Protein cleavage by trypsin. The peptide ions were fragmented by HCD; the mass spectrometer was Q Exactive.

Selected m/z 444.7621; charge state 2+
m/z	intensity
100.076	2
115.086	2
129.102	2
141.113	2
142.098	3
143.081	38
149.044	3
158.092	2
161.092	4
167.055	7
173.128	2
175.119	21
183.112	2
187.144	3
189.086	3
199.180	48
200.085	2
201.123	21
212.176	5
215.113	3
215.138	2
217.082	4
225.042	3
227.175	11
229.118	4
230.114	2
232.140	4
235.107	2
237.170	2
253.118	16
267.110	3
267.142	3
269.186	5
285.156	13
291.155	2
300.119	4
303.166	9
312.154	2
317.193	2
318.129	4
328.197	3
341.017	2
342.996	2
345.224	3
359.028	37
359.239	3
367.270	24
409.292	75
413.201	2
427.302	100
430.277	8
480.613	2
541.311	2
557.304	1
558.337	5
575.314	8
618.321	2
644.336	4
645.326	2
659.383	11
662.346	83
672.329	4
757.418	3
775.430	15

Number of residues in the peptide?
A total of 8 residues.

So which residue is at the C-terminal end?
Arginine [R].

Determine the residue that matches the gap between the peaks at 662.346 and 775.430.
The residue matching the gap of 113.084 is leucine or isoleucine (L/I), residue mass 113.084.

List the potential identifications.
  LLSETLGR 99%

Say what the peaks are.
175.119: y1 +R, 232.140: y2 +G, 345.224: y3 +L, 575.314: y5 +ET, 662.346: y6 +S, 775.430: y7 +L, 227.175: b2 +LL, 158.092: y1-NH3, 215.113: y2-NH3, 328.197: y3-NH3, 557.304: y5-H2O, 644.336: y6-H2O, 645.326: y6-NH3, 757.418: y7-H2O, 199.180: a2, 300.119: internal SET-H2O, 318.129: internal SET

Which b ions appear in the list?
b2.

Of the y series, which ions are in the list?
y1, y2, y3, y5, y6 and y7.

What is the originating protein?
Cleavage and polyadenylation specificity factor subunit 5 (Cpsf5, Q0E8G6), residues 134 to 141.